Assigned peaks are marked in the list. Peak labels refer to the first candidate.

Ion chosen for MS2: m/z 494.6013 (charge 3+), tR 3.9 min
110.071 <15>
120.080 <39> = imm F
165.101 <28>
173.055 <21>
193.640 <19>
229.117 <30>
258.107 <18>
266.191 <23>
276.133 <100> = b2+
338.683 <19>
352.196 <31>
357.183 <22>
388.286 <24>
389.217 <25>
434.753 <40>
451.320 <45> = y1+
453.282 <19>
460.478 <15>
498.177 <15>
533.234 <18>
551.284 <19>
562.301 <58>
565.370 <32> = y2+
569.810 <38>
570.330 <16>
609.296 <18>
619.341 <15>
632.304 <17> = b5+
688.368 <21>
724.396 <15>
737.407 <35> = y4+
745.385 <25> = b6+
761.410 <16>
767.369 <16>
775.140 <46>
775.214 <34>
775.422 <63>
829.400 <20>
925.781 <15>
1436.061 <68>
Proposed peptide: FQVEQIGDNK[TMTpro] [0.99]
Modified residues: a TMTpro tag on K10
Chemical formula: C59[13C]7H105N15[15N]2O21
Theoretical neutral mass: 1480.7846 Da
Mass error: -1.7 ppm
Share of listed intensity explained: 25%
Cleavages seen: 5 of 9
Protein match: Dystonin (DST, Q03001)
Protein positions: 7295-7304
Residues the ladder does not order: F1-Q2, V3-Q5, G7-D8

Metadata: Sample origin: Homo sapiens. Digestion enzyme: trypsin. Recorded with HCD fragmentation (instrument: Orbitrap Astral).